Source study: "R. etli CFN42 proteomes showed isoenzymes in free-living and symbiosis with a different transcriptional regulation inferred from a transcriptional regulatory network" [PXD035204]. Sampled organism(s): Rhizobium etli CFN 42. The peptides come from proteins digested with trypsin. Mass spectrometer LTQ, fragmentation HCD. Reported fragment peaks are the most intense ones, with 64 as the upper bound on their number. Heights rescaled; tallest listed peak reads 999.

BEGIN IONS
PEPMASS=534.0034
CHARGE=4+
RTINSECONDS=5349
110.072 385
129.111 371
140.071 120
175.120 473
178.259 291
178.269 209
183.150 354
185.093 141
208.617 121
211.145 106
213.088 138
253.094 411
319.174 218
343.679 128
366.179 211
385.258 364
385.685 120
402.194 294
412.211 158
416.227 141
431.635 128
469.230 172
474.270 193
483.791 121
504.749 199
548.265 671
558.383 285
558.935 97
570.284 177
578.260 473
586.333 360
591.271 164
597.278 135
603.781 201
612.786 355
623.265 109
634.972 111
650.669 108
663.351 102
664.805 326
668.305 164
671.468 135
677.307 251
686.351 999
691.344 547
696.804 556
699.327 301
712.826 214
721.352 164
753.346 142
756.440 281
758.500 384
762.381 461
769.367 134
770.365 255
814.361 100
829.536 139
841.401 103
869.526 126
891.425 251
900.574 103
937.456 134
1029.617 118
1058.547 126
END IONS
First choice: ETLDHLAEESANHPDLADR
Chance of being right: 99%
PTMs: none
Elemental formula: C88H137N27O35
Calculated mass: 2131.9770 Da
Mass error: +3.5 ppm
Matched intensity: 50%
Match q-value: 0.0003
Protein's organism: Rhizobium etli
Residues the ladder does not order: E1-T2, P14-D15, L16-D18
Ions assigned:
110.072,Imm-H
175.120,y1
213.088,b2-H2O
253.094,int DH
343.679,y6(2+)
366.179,int LDH
412.211,y7(2+)
469.230,y8(2+)
474.270,y4
504.749,y9(2+)
548.265,y10(2+)
558.935,y15(3+)
578.260,b5-H2O
597.278,y16(3+)
603.781,y11-H2O(2+)
612.786,y11(2+)
634.972,y17(3+)
668.305,y12-H2O(2+)
677.307,y12(2+)
686.351,y6
691.344,b6-H2O
712.826,y13(2+)
762.381,b7-H2O
769.367,y14(2+)
891.425,b8-H2O
937.456,y8